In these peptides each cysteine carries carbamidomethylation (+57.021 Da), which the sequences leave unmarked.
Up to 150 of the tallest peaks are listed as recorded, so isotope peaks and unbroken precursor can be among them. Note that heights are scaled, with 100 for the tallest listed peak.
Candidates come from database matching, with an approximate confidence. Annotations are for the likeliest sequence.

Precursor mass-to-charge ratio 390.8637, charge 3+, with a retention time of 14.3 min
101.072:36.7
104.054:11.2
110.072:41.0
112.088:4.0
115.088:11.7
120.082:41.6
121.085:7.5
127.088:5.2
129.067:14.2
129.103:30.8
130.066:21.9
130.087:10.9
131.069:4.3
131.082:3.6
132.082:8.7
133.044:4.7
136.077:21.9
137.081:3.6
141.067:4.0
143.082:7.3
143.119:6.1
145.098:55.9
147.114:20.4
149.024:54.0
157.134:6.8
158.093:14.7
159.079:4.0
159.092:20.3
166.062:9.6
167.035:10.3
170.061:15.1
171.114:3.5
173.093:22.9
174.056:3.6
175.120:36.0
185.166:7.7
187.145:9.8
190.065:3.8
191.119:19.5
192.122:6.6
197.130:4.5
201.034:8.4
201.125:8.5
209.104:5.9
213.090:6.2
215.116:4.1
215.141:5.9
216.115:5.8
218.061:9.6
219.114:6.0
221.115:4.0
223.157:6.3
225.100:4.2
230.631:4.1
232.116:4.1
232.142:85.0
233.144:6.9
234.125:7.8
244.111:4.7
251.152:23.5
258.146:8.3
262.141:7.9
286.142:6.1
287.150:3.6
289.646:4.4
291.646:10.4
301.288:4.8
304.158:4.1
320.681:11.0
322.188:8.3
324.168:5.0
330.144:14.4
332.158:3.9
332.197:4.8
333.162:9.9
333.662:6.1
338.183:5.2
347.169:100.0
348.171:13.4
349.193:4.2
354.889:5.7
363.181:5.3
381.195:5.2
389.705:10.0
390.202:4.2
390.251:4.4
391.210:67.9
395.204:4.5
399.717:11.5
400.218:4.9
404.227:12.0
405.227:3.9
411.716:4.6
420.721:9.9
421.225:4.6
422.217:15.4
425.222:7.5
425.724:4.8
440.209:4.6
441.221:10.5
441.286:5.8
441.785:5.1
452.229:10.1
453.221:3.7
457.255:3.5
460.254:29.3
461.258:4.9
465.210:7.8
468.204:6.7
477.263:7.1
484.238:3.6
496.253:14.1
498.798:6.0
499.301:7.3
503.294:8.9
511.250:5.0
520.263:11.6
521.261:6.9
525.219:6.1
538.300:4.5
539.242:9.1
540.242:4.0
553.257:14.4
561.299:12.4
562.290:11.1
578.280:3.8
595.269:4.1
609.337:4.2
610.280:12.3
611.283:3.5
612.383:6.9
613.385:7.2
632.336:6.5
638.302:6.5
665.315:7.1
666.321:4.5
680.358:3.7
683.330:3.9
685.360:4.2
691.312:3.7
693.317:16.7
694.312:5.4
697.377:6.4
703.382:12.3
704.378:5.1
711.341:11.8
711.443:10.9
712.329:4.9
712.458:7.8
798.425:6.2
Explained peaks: 175.120 [y1], 232.142 [y2], 347.169 [y3], 460.254 [y4], 230.631 [y4²⁺], 561.299 [y5], 632.336 [y6], 703.382 [y7], 420.721 [y8²⁺], 477.263 [y9²⁺], 218.061 [b2], 468.204 [b4], 539.242 [b5], 610.280 [b6], 158.093 [y1-NH3], 215.116 [y2-NH3], 330.144 [y3-NH3], 685.360 [y7-H2O], 411.716 [y8-H2O²⁺], 693.317 [b7-H2O], 190.065 [a2], 440.209 [a4], 511.250 [a5], 286.142 [int LN(deam)G], 322.188 [int LHA], 110.072 [imm. H], 112.088 [imm. R-NH3], 133.044 [imm. C(cam)], 233.144 [y2 isotope], 348.171 [y3 isotope], 421.225 [y8²⁺ isotope], 461.258 [y4 isotope], 540.242 [b5 isotope], 611.283 [b6 isotope]
Candidate: GCLHAATLN(deam)GR, very strong, 99%
Mods: deamidation on N9; Precursor error: +6.9 ppm; Intensity explained: 31%; Bond coverage: 9 of 10; Protein: Chondroitin sulfate proteoglycan 4 (CSPG4, Q6UVK1); Location: 168-178; Order not fixed by the main ion series: G1-C2

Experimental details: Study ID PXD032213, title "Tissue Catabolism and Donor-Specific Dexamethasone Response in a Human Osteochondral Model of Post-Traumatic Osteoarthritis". In terms of species, the sample is from Homo sapiens. The sample: material: explant culture medium; clinical group: normal (Collins grade 0-1); treatment: mechanical injury + TNF-alpha/IL-6/sIL-6R; dose: 60% strain impact; 25 ng/mL TNF-alpha + 50 ng/mL IL-6 + 250 ng/mL sIL-6R; time: pooled medium days 3-21; medium: low-glucose phenol red-free DMEM. Digestion enzyme: trypsin. Fragmentation: HCD; instrument: Q Exactive HF-X.